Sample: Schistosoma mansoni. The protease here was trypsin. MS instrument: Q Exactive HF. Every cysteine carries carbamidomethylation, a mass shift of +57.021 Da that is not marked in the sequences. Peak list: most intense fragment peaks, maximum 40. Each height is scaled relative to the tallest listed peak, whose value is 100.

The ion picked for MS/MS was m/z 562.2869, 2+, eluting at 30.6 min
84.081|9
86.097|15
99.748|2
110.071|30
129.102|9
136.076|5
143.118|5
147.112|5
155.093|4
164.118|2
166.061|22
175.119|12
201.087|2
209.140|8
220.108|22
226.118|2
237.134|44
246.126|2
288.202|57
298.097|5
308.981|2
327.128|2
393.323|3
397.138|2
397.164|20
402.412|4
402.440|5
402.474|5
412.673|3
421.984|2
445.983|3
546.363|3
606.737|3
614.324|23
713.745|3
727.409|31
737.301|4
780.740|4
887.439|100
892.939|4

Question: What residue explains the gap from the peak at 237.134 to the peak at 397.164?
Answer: gap=160.030; residue=cysteine (C) with carbamidomethylation; residue mass=160.031

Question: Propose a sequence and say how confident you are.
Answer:
1. VHCLGGPDLR, 0.99

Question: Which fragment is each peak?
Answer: y1 = 175.12, y2 = 288.20, y6 = 614.32, y7 = 727.41, y8 = 887.44, b2 = 237.13, b3 = 397.16, a2 = 209.14, int(HC) = 298.10, int(GGPD) = 327.13, L/I immonium = 86.10, H immonium = 110.07

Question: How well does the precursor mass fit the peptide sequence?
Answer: The computed m/z is 562.2875; the error is therefore -1.0 ppm.

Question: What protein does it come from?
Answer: H(+)-transporting two-sector ATPase (A0A3Q0KP48), residues 393 to 402.